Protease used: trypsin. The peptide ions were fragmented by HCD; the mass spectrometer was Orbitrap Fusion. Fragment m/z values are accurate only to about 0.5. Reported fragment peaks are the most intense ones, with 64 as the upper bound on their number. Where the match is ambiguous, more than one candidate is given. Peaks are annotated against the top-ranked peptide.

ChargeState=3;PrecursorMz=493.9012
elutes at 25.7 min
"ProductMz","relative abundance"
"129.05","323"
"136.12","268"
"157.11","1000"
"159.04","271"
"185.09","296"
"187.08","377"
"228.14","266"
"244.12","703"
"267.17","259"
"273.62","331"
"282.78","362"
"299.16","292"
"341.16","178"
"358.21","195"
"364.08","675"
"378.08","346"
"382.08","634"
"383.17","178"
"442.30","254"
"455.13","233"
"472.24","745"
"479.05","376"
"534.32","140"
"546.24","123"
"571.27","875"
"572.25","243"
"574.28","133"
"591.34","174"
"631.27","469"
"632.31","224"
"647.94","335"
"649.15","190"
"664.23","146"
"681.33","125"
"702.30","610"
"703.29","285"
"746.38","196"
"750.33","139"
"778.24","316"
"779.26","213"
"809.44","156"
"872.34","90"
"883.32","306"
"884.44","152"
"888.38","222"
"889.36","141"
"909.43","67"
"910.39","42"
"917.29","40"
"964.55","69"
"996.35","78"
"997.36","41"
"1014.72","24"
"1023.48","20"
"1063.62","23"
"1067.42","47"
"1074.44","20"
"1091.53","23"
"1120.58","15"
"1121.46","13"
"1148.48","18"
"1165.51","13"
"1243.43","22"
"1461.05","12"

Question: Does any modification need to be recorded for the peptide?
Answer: Nope.

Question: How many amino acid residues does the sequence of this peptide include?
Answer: 13 residues.

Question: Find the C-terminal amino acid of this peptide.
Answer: Lysine (K).

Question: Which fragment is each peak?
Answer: 244.12: y2 +PK | 358.21: y3 +N | 472.24: y4 +N | 571.27: y5 +V | 702.30: y6 +M | 888.38: y8 +GE | 267.17: b2 +EH | 382.08: b3 +D | 479.05: b4 +P | 778.24: b7 +IGE | 909.43: b8 +M | 455.13: b8++ | 129.05: y1-H2O | 341.16: y3-NH3 | 364.08: b3-H2O | 574.28: b5-H2O | 631.27: b6-H2O | 750.33: a7 | 383.17: b3 M+1 | 572.25: y5 M+1 | 632.31: b6-H2O M+1 | 703.29: y6 M+1 | 889.36: y8 M+1 | 910.39: b8 M+1

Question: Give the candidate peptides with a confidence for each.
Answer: EHDPIGEMVNNPK (prob. 0.99)

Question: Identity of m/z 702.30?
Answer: m/z 702.30 is labelled y6, which refers to the last 6 residues (MVNNPK), charge 1+.

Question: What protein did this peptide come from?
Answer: Exportin-2 (cse1l, Q6GMY9), residues 913 to 925 (shared; other genes: 3).

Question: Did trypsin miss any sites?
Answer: There are none.